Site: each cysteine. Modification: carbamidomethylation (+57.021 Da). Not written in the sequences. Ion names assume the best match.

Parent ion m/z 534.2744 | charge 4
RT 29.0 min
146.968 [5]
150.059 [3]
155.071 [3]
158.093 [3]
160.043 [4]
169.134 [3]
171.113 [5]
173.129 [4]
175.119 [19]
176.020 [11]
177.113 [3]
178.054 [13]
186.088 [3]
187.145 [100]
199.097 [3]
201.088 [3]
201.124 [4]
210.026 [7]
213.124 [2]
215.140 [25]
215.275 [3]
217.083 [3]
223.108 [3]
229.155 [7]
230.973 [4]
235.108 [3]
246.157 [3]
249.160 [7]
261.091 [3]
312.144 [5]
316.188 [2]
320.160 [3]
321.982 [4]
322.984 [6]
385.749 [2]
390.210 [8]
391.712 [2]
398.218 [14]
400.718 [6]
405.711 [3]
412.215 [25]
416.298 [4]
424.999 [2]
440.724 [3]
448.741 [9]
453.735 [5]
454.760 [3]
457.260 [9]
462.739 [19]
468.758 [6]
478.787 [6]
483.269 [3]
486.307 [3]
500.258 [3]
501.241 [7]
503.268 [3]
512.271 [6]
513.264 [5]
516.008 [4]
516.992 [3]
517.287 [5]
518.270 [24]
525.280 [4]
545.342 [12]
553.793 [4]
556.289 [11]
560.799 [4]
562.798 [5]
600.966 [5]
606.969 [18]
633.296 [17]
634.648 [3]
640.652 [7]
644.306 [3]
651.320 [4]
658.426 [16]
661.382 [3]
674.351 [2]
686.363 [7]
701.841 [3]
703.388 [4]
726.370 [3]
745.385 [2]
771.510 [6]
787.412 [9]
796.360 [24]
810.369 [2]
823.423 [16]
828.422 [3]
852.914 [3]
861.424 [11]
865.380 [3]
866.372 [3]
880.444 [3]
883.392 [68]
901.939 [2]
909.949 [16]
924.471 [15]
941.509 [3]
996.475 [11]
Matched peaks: 175.119 -> y1 +R | 390.210 -> y3 +TN | 518.270 -> y4 +Q | 633.296 -> y5 +D | 796.360 -> y6 +Y | 883.392 -> y7 +S | 996.475 -> y8 +I | 861.424 -> y14(2+) | 909.949 -> y15(2+) +P | 606.969 -> y15(3+) | 640.652 -> y16(3+) +T | 215.140 -> b2 +TL | 316.188 -> b3 +T | 158.093 -> y1-17 | 500.258 -> y4-18 | 501.241 -> y4-17 | 865.380 -> y7-18 | 866.372 -> y7-17 | 852.914 -> y14-17(2+) | 560.799 -> b10-18(2+) | 187.145 -> a2 | 173.129 -> int. IS-28 | 201.124 -> int. IS | 686.363 -> int. PGFRVE
Assignment: TLTPGFRVEHISYDQTNR (very strong, 99%)
PTMs: none
Molecular formula: C93H144N28O30
Theoretical neutral mass: 2133.0603 Da
Matched intensity: 48%
Bonds covered: 10 of 17
Protein match: Putative Iron(III) dicitrate transport protein FecA (NITINOP_1884, A0A0S4KUJ1)
Organism: Candidatus Nitrospira
Stretches of unproven order: T1-L2, G5-H10, T16-N17

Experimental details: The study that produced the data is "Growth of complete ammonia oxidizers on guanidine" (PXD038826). Source species: Candidatus Nitrospira inopinata. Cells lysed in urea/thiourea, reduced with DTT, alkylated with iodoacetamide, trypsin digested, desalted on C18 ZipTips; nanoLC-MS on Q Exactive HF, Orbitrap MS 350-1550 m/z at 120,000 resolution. Proteins were cut into peptides with trypsin. The mass spectrometer used was Q Exactive HF, with HCD as the fragmentation method.